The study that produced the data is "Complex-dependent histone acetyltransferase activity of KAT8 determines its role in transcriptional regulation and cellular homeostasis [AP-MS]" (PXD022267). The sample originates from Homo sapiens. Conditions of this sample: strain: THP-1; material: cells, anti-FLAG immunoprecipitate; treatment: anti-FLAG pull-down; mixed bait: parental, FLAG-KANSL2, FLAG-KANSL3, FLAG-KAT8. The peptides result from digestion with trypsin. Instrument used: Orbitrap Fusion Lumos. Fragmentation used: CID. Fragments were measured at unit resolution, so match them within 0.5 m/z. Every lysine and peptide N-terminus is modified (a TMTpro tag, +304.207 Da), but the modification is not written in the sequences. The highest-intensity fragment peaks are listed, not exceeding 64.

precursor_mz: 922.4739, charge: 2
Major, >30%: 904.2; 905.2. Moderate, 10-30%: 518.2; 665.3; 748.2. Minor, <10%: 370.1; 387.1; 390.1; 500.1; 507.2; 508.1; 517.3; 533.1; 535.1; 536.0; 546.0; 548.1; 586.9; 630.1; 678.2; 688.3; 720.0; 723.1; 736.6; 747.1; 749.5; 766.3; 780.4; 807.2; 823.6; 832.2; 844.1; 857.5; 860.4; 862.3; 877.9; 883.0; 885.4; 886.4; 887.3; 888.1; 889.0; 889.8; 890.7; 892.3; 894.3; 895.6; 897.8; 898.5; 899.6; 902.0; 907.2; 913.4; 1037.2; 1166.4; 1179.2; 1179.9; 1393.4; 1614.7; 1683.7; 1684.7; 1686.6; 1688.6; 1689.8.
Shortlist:
* EEDEQEDLTK [probable, 90%]
PTMs: only the fixed ones | Calculated mass: 1842.9344 Da | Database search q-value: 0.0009 | Source protein: SWI/SNF complex subunit SMARCC1 (SMARCC1, Q92922) | Organism: Homo sapiens | Precursor neutral mass: 1842.933 Da | Residues the ladder does not order: E1-D3, Q5-E6, L8-T9
Annotation:
665.3  y3
678.2  b3
780.4  y4
807.2  b4
892.3  y5-17
913.4  prec-18^2
1166.4  y7
1179.2  b7
1393.4  b9